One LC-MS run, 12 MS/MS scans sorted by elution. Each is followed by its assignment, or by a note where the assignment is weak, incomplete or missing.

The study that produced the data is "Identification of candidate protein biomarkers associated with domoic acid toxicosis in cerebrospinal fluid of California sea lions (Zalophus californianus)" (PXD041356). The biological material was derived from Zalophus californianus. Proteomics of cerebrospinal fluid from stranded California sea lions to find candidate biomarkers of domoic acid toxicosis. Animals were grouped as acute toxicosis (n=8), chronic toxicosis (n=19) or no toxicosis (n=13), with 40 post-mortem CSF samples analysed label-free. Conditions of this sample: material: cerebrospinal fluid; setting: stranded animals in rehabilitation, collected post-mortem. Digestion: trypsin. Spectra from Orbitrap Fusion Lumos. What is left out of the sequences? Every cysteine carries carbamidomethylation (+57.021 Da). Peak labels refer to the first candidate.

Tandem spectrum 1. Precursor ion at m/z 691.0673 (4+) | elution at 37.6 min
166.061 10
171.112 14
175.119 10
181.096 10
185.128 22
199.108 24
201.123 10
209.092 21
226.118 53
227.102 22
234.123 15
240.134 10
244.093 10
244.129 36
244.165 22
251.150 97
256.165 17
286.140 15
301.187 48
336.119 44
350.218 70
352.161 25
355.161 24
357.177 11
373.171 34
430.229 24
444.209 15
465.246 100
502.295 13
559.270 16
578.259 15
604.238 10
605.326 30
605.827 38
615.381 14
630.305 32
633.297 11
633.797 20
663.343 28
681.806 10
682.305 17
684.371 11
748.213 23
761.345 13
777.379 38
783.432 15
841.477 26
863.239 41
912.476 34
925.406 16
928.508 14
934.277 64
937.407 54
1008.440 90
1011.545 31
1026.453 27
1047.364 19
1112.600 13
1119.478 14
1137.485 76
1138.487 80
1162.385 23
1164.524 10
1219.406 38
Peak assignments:
| m/z | ion |
|---|---|
| 502.30 | y_5 |
| 615.38 | y_6 |
| 841.48 | y_8 |
| 928.51 | y_9 |
| 630.31 | y_12-NH3^2 |
| 199.11 | b_2-NH3 |
Top candidate: SKEENHDQSADQDQGYSPELGLQGK via the M+1 peak
Probability correct: 60%
Lower-ranked matches: none found

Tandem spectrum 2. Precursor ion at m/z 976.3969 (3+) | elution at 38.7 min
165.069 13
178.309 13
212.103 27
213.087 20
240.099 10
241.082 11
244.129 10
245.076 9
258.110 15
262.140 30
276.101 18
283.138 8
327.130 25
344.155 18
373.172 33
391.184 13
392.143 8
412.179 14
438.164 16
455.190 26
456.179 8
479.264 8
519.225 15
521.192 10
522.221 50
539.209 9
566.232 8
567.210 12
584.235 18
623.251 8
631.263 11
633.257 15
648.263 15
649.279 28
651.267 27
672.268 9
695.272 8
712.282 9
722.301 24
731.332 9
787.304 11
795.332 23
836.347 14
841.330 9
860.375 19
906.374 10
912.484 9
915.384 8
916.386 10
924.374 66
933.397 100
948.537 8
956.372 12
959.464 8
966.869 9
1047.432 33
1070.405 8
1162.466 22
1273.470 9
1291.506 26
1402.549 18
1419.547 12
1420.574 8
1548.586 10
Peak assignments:
| m/z | ion |
|---|---|
| 262.14 | y_2 |
| 391.18 | y_3 |
| 522.22 | y_4 |
| 651.27 | y_5 |
| 722.30 | y_6 |
| 836.35 | y_7 |
| 933.40 | y_8 |
| 1047.43 | y_9 |
| 1162.47 | y_10 |
| 1291.51 | y_11 |
| 276.10 | b_2 |
| 519.23 | b_4 |
| 648.26 | b_5 |
| 795.33 | b_6 |
| 924.37 | b_7 |
| 244.13 | y_2-H2O |
| 373.17 | y_3-H2O |
| 633.26 | y_5-H2O |
| 915.38 | y_8-H2O |
| 1402.55 | y_12-NH3 |
| 212.10 | b_2-CH4SO |
| 731.33 | b_6-CH4SO |
| 860.38 | b_7-CH4SO |
| 906.37 | b_7-H2O |
| 213.09 | internal PD |
| 240.10 | internal QE-H2O |
| 245.08 | internal DE |
| 258.11 | internal QE |
| 283.14 | internal PNA |
| 327.13 | internal PDN |
| 392.14 | internal DEF |
| 412.18 | internal PNAE |
| 455.19 | internal PDNQ |
| 672.27 | internal PNAEME |
| 916.39 | y_8-H2O M+1 |
Top candidate: M[+15.9949]QKDEFEPDNQEQEDNPNAEMEDK via the M+1 peak
Probability correct: 98%
Lower-ranked matches: none found
Monoisotopic mass: 2925.1553 Da | Source protein: SPARC-like protein 1 (SPARCL1, A0A6J2DC08)

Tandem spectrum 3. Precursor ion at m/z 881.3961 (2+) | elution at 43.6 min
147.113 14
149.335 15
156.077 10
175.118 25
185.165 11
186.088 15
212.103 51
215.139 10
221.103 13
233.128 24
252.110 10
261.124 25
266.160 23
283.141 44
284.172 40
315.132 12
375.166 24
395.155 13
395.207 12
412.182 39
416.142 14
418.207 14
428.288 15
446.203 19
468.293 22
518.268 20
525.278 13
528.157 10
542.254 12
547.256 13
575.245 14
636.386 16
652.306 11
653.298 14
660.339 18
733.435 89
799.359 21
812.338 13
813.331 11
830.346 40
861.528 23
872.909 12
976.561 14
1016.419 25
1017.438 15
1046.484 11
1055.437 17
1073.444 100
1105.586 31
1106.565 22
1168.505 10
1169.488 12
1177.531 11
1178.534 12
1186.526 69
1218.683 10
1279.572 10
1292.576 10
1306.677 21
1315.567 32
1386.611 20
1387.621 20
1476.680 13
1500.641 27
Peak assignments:
| m/z | ion |
|---|---|
| 147.11 | y_1 |
| 284.17 | y_2 |
| 542.25 | y_4 |
| 830.35 | y_6 |
| 1016.42 | y_7 |
| 1073.44 | y_8 |
| 1186.53 | y_9 |
| 1315.57 | y_10 |
| 1386.61 | y_11 |
| 1500.64 | y_12 |
| 799.36 | y_13^2 |
| 261.12 | b_2 |
| 375.17 | b_3 |
| 446.20 | b_4 |
| 575.25 | b_5 |
| 266.16 | y_2-H2O |
| 395.21 | y_3-H2O |
| 652.31 | y_5-H2O |
| 812.34 | y_6-H2O |
| 1055.44 | y_8-H2O |
| 1168.51 | y_9-H2O |
| 1169.49 | y_9-NH3 |
| 233.13 | a_2 |
| 418.21 | a_4 |
| 186.09 | internal NA |
| 212.10 | internal PN |
| 283.14 | internal PNA |
| 315.13 | internal NAE |
| 412.18 | internal PNAE |
| 1387.62 | y_11 M+1 |
Top candidate: YPNAELGWCQEEHK via the M+1 peak
Probability correct: 99%
Lower-ranked matches: none found
Monoisotopic mass: 1759.7624 Da | Source protein: 2-oxoglutarate dehydrogenase complex component E1 (OGDH, A0A6J2BAF8)

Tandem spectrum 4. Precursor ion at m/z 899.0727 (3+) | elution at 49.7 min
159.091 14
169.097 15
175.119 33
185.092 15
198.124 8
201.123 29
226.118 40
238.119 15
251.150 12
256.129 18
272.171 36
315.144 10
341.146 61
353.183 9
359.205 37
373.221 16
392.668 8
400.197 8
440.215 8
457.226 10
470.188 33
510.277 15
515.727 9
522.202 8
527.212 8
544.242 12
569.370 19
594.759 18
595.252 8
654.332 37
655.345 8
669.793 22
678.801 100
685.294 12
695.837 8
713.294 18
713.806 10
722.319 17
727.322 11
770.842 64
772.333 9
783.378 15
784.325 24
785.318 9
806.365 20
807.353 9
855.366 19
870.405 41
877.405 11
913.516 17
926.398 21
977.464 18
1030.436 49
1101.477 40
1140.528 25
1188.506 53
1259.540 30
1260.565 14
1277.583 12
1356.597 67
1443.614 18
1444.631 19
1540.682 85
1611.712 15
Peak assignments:
| m/z | ion |
|---|---|
| 175.12 | y_1 |
| 272.17 | y_2 |
| 373.22 | y_3 |
| 510.28 | y_4 |
| 654.33 | y_6 |
| 783.38 | y_7 |
| 870.41 | y_8 |
| 1030.44 | y_9 |
| 515.73 | y_9^2 |
| 1101.48 | y_10 |
| 1188.51 | y_11 |
| 594.76 | y_11^2 |
| 1259.54 | y_12 |
| 1356.60 | y_13 |
| 678.80 | y_13^2 |
| 1443.61 | y_14 |
| 722.32 | y_14^2 |
| 1540.68 | y_15 |
| 770.84 | y_15^2 |
| 1611.71 | y_16 |
| 806.37 | y_16^2 |
| 877.41 | y_18^2 |
| 669.79 | y_13-H2O^2 |
| 713.81 | y_14-NH3^2 |
| 201.12 | a_2 |
| 169.10 | internal AP |
| 185.09 | internal PS |
| 198.12 | internal PQ-CO |
| 226.12 | internal PQ |
| 238.12 | internal APS-H2O |
| 256.13 | internal APS |
| 315.14 | internal GWA |
| 341.15 | internal PQD |
| 353.18 | internal APSP |
| 400.20 | internal WAAA |
| 440.22 | internal PSPAS |
| 470.19 | internal PQDE |
| 527.21 | internal PQDEG |
| 159.09 | immonium W |
Top candidate: DLPQDEGWAAAPSPASACSEGSHTPR via the M+1 peak
Probability correct: 99%
Lower-ranked matches: none found
Monoisotopic mass: 2693.1776 Da | Source protein: Cdc42 effector protein 4 (CDC42EP4, A0A6J2AYU6)

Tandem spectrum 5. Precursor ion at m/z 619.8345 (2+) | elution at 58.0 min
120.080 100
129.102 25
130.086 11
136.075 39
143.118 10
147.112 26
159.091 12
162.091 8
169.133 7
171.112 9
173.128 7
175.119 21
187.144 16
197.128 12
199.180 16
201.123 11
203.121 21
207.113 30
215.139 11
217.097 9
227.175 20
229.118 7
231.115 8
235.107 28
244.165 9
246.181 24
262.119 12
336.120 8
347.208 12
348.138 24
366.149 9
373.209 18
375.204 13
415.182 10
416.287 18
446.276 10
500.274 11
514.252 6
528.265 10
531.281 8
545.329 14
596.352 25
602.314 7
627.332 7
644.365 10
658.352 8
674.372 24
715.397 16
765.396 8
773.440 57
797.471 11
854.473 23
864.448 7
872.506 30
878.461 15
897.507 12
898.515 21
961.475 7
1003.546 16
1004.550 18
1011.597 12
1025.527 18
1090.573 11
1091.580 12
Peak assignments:
| m/z | ion |
|---|---|
| 147.11 | y_1 |
| 246.18 | y_2 |
| 416.29 | y_4 |
| 545.33 | y_5 |
| 674.37 | y_6 |
| 773.44 | y_7 |
| 872.51 | y_8 |
| 1003.55 | y_9 |
| 1090.57 | y_10 |
| 235.11 | b_2 |
| 366.15 | b_3 |
| 129.10 | y_1-H2O |
| 130.09 | y_1-NH3 |
| 217.10 | b_2-H2O |
| 348.14 | b_3-H2O |
| 207.11 | a_2 |
| 143.12 | internal GI-CO |
| 171.11 | internal GI |
| 201.12 | internal VE-CO |
| 203.12 | internal MV-CO |
| 229.12 | internal VE |
| 231.12 | internal MV |
| 415.18 | internal VEEG |
| 120.08 | immonium F |
| 1004.55 | y_9 M+1 |
| 1091.58 | y_10 M+1 |
Top candidate: FSMVVEEGIVK via the M+1 peak
Probability correct: 99%
Lower-ranked matches: none found
Monoisotopic mass: 1236.6424 Da | Source protein: Peroxiredoxin-5 (PRDX5, A0A6J2BYV9)

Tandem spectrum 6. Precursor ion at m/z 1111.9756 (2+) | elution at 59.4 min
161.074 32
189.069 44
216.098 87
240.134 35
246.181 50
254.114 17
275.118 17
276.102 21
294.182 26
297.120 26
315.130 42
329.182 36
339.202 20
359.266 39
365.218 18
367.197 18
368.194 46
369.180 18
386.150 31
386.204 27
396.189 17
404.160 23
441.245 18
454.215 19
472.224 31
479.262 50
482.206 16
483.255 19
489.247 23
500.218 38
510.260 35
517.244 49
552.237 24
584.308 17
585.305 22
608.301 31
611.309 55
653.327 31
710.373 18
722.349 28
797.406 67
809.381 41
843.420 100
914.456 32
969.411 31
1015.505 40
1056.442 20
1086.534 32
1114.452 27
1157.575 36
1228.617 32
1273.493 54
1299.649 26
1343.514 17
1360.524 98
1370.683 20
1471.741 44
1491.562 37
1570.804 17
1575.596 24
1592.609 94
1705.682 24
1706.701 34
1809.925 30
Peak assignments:
| m/z | ion |
|---|---|
| 294.18 | y_2 |
| 365.22 | y_3 |
| 479.26 | y_4 |
| 608.30 | y_5 |
| 722.35 | y_6 |
| 809.38 | y_7 |
| 969.41 | y_8 |
| 1056.44 | y_9 |
| 1273.49 | y_11 |
| 1360.52 | y_12 |
| 1491.56 | y_13 |
| 1592.61 | y_14 |
| 1705.68 | y_15 |
| 189.07 | b_2 |
| 276.10 | b_3 |
| 404.16 | b_4 |
| 517.24 | b_5 |
| 1343.51 | y_12-NH3 |
| 1575.60 | y_14-NH3 |
| 386.15 | b_4-H2O |
| 500.22 | b_5-NH3 |
| 161.07 | a_2 |
| 489.25 | a_5 |
| 297.12 | internal ENA-H2O |
| 315.13 | internal ENA |
| 329.18 | internal SQL |
Top candidate: GMSQLITMSCGSCSNENAFK via the M+1 peak
Probability correct: 99%
Lower-ranked matches: none found
Monoisotopic mass: 2220.9272 Da | Source protein: 4-aminobutyrate aminotransferase, mitochondrial (ABAT, A0A6J2ELP6)

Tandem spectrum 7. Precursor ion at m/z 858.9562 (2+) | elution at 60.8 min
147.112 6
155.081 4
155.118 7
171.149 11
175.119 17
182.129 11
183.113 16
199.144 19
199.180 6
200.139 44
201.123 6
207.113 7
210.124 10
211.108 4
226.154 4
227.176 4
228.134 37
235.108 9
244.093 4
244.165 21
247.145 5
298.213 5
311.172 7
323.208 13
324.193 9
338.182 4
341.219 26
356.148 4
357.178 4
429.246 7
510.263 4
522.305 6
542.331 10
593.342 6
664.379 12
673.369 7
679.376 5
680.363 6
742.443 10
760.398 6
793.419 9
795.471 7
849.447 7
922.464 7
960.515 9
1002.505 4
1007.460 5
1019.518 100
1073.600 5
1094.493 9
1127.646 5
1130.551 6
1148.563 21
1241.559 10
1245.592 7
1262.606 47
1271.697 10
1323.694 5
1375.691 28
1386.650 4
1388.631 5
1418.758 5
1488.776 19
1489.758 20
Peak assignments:
| m/z | ion |
|---|---|
| 175.12 | y_1 |
| 338.18 | y_2 |
| 522.31 | y_4 |
| 593.34 | y_5 |
| 664.38 | y_6 |
| 793.42 | y_7 |
| 922.46 | y_8 |
| 1019.52 | y_9 |
| 510.26 | y_9^2 |
| 1148.56 | y_10 |
| 1262.61 | y_11 |
| 1375.69 | y_12 |
| 1488.78 | y_13 |
| 228.13 | b_2 |
| 341.22 | b_3 |
| 1130.55 | y_10-H2O |
| 210.12 | b_2-H2O |
| 211.11 | b_2-NH3 |
| 323.21 | b_3-H2O |
| 324.19 | b_3-NH3 |
| 679.38 | b_6-H2O |
| 680.36 | b_6-NH3 |
| 200.14 | a_2 |
| 849.45 | parent-H2O^2 |
| 199.18 | internal LL-CO |
| 227.18 | internal LL |
| 244.09 | internal NE |
| 356.15 | internal EPE |
| 357.18 | internal LNE |
Top candidate: QVLLNEPEEAAALYR via the M+1 peak
Probability correct: 99%
Lower-ranked matches: none found
Monoisotopic mass: 1714.8890 Da | Source protein: Acylamino-acid-releasing enzyme (APEH, A0A6J2CCE3)

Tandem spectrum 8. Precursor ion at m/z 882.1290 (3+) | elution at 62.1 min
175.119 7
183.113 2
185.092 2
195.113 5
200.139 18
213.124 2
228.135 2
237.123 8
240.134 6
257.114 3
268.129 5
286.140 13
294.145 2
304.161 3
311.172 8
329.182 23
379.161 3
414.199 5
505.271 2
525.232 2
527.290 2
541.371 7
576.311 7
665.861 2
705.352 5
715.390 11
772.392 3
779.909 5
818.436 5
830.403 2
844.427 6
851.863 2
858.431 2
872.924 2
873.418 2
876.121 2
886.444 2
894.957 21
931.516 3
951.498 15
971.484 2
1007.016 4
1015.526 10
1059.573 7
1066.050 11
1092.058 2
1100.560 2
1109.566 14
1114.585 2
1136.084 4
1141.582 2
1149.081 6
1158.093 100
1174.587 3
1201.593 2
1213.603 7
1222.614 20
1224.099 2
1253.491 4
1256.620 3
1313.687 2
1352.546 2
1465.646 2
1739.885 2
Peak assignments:
| m/z | ion |
|---|---|
| 175.12 | y_1 |
| 505.27 | y_5 |
| 576.31 | y_6 |
| 705.35 | y_7 |
| 818.44 | y_8 |
| 931.52 | y_9 |
| 1059.57 | y_10 |
| 665.86 | y_12^2 |
| 715.39 | y_13^2 |
| 779.91 | y_14^2 |
| 844.43 | y_15^2 |
| 894.96 | y_16^2 |
| 951.50 | y_17^2 |
| 1015.53 | y_18^2 |
| 1066.05 | y_19^2 |
| 1109.57 | y_20^2 |
| 1158.09 | y_21^2 |
| 1222.61 | y_22^2 |
| 200.14 | b_2 |
| 329.18 | b_3 |
| 1149.08 | b_21^2 |
| 1313.69 | y_12-NH3 |
| 886.44 | y_16-NH3^2 |
| 1007.02 | y_18-NH3^2 |
| 1100.56 | y_20-H2O^2 |
| 1213.60 | y_22-H2O^2 |
| 183.11 | b_2-NH3 |
| 311.17 | b_3-H2O |
| 876.12 | parent-NH3^3 |
| 185.09 | internal PS |
| 268.13 | internal PST-H2O |
| 286.14 | internal PST |
| 414.20 | internal PSTQ |
Top candidate: AKEPSTQITEEVRDQLLEASAATR via the M+1 peak
Probability correct: 99%
Lower-ranked matches: none found
Monoisotopic mass: 2642.3511 Da | Source protein: Inositol 1,4,5-trisphosphate receptor (ITPR1, A0A6J2CFP8)

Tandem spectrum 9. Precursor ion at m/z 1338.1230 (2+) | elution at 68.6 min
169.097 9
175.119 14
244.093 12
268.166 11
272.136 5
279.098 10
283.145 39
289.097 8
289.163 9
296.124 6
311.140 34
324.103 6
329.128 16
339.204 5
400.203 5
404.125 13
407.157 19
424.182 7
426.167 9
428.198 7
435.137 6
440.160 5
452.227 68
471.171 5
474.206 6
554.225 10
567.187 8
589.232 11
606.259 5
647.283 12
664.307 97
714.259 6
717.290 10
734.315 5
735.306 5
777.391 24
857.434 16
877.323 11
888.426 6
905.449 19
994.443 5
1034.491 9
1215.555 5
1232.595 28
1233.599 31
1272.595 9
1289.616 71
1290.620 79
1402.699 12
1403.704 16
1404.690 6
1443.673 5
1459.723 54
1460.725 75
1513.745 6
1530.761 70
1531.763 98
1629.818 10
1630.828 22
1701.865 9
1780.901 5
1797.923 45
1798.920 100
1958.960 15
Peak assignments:
| m/z | ion |
|---|---|
| 175.12 | y_1 |
| 289.16 | y_2 |
| 452.23 | y_3 |
| 664.31 | y_5 |
| 777.39 | y_6 |
| 905.45 | y_7 |
| 1034.49 | y_8 |
| 1232.60 | y_10 |
| 1289.62 | y_11 |
| 1402.70 | y_12 |
| 1459.72 | y_13 |
| 1530.76 | y_14 |
| 1629.82 | y_15 |
| 1797.92 | y_17 |
| 311.14 | b_2 |
| 474.21 | b_3 |
| 589.23 | b_4 |
| 717.29 | b_5 |
| 877.32 | b_6 |
| 272.14 | y_2-NH3 |
| 647.28 | y_5-NH3 |
| 888.43 | y_7-NH3 |
| 1272.60 | y_11-NH3 |
| 1513.75 | y_14-NH3 |
| 1780.90 | y_17-NH3 |
| 283.15 | a_2 |
| 169.10 | internal PA |
| 244.09 | internal DQ |
| 268.17 | internal PAV |
| 279.10 | internal YD |
| 289.10 | internal QC |
| 329.13 | internal CPA |
| 339.20 | internal QLP |
| 404.13 | internal DQC |
| 407.16 | internal YDQ |
| 426.17 | internal FYD |
| 428.20 | internal CPAV |
| 554.23 | internal FYDQ |
| 567.19 | internal YDQC |
| 1233.60 | y_10 M+1 |
| 1290.62 | y_11 M+1 |
| 1403.70 | y_12 M+1 |
| 1460.73 | y_13 M+1 |
| 1531.76 | y_14 M+1 |
| 1630.83 | y_15 M+1 |
| 1798.92 | y_17 M+1 |
Top candidate: YFYDQCPAVAGLGPTEQLPDYNR via the M+1 peak
Probability correct: 99%
Lower-ranked matches: none found
Monoisotopic mass: 2673.2170 Da | Source protein: Cytochrome b-c1 complex subunit 1, mitochondrial (LOC113917309, A0A6J2CDW2)

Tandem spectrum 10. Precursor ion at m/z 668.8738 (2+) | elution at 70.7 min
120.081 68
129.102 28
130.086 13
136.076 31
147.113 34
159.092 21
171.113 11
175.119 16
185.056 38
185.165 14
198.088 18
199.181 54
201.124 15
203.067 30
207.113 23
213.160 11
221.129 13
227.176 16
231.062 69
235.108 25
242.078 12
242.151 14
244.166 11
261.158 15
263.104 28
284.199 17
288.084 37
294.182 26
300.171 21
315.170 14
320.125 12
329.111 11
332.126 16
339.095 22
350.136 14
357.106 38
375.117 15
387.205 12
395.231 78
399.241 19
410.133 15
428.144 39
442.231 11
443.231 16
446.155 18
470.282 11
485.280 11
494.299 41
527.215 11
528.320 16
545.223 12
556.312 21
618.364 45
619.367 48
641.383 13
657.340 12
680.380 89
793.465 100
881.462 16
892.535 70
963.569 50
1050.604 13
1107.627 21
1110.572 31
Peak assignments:
| m/z | ion |
|---|---|
| 147.11 | y_1 |
| 261.16 | y_3 |
| 618.36 | y_6 |
| 227.18 | b_2 |
| 284.20 | b_3 |
| 129.10 | y_1-H2O |
| 130.09 | y_1-NH3 |
| 199.18 | a_2 |
| 120.08 | immonium F |
| 619.37 | y_6 M+1 |
Top candidate: ILGTAFDPFLGGK via the M+1 peak
Probability correct: 65%
Lower-ranked matches: GIPEFWLTVFK (15%)
Different peptides fit this precursor.

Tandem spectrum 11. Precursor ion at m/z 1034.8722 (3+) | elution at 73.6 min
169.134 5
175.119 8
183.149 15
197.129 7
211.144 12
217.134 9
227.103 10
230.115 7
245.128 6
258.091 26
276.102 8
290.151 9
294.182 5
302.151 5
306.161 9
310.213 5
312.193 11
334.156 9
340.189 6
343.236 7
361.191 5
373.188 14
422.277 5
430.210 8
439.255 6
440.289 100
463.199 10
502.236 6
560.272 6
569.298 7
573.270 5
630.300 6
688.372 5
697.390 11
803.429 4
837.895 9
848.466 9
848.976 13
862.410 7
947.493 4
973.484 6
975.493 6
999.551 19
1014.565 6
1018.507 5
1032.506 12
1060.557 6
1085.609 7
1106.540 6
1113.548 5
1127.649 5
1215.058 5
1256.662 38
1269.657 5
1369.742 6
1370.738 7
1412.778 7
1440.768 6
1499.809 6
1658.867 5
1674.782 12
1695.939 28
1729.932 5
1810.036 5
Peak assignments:
| m/z | ion |
|---|---|
| 343.24 | y_3 |
| 440.29 | y_4 |
| 803.43 | y_7 |
| 999.55 | y_9 |
| 1127.65 | y_10 |
| 1412.78 | y_13 |
| 1499.81 | y_14 |
| 1695.94 | y_16 |
| 848.47 | y_16^2 |
| 276.10 | b_3 |
| 422.28 | y_4-H2O |
| 258.09 | b_3-H2O |
| 290.15 | internal AAF |
| 294.18 | internal PPV |
| 302.15 | internal GPF |
| 310.21 | internal LPV |
| 373.19 | internal PFQ |
| 430.21 | internal GPFQ |
| 560.27 | internal PVFTD |
| 573.27 | internal PFQEA |
Top candidate: GSMVGPFQEAAFALPVSGLDKPVFTDPPVK via the M+1 peak
Probability correct: 65%
Lower-ranked matches: GSMVGPFQ[+0.9840]EAAFALPVSGLDKPVFTDPPVK (25%)
The extra dalton could be deamidation or an isotope peak.
Source protein: Peptidyl-prolyl cis-trans isomerase (PIN4, A0A6J2EEC1)

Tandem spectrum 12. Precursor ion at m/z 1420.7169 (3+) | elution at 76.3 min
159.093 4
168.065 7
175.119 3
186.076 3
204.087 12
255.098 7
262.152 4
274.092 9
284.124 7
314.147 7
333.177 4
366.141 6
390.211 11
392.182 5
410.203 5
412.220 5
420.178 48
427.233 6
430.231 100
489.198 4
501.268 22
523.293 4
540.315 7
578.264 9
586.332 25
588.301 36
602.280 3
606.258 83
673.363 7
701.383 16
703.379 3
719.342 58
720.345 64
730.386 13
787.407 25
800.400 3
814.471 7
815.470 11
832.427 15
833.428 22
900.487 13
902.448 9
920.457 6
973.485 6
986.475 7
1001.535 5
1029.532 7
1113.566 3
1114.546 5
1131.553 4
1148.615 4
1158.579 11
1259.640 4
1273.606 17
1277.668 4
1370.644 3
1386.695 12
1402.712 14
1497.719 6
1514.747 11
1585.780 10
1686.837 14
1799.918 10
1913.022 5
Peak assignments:
| m/z | ion |
|---|---|
| 175.12 | y_1 |
| 262.15 | y_2 |
| 390.21 | y_3 |
| 586.33 | y_5 |
| 673.36 | y_6 |
| 730.39 | y_7 |
| 787.41 | y_8 |
| 900.49 | y_9 |
| 1029.53 | y_10 |
| 1158.58 | y_11 |
| 1273.61 | y_12 |
| 1386.70 | y_13 |
| 1514.75 | y_14 |
| 1585.78 | y_15 |
| 1686.84 | y_16 |
| 1799.92 | y_17 |
| 1913.02 | y_18 |
| 314.15 | b_3 |
| 427.23 | b_4 |
| 540.32 | b_5 |
| 703.38 | b_6 |
| 1131.55 | b_9 |
| 1497.72 | y_14-NH3 |
| 410.20 | b_4-NH3 |
| 523.29 | b_5-NH3 |
| 800.40 | b_7-NH3 |
| 986.48 | b_8-NH3 |
| 1114.55 | b_9-NH3 |
| 1370.64 | b_12-NH3 |
| 412.22 | internal SPVQ |
| 159.09 | immonium W |
Top candidate: QGQIIYNWQGAQSTQDEVAASAILTAQLDEELGGSPVQSR via the M+1 peak
Probability correct: 85%
Lower-ranked matches: none found
Monoisotopic mass: 4258.0778 Da | Source protein: Gelsolin (GSN, A0A6P9FCQ6)